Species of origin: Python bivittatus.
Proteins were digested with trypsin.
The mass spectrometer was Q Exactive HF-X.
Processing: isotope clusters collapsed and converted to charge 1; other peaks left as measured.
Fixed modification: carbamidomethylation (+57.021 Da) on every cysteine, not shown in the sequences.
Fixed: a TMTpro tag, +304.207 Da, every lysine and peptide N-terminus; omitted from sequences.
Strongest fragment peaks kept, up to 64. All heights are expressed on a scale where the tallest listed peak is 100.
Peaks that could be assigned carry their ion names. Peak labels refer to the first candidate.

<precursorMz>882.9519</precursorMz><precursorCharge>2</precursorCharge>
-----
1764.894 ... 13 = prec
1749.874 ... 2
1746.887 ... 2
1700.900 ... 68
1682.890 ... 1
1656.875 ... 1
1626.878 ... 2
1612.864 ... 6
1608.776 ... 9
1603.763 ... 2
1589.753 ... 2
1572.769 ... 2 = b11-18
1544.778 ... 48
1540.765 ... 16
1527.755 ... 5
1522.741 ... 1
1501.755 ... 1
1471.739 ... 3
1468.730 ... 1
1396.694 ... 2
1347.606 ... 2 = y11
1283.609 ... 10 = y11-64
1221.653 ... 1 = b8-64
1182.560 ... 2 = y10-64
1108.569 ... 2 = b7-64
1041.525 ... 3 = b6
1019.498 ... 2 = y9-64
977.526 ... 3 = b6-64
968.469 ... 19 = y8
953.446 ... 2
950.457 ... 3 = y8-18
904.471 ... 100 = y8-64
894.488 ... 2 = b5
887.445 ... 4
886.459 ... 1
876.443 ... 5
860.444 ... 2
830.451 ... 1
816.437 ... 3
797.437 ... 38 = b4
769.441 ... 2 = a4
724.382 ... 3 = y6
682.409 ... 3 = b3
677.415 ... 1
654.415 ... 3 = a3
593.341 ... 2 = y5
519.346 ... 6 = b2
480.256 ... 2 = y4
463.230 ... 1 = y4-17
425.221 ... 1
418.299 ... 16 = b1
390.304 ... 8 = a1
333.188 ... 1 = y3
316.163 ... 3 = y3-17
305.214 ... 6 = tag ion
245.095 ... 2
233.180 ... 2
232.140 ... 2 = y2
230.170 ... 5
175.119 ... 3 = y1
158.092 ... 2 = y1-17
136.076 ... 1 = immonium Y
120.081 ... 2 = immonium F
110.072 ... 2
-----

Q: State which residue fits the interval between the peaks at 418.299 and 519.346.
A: The observed gap, 101.047, agrees with the residue mass of threonine (T), 101.048.

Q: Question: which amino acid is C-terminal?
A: It is arginine (R).

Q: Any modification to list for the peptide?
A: Yes. To be listed: oxidation on M6.

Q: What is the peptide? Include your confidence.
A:
1. ITYDPM[+15.9949]MLFTGR - secure, 99%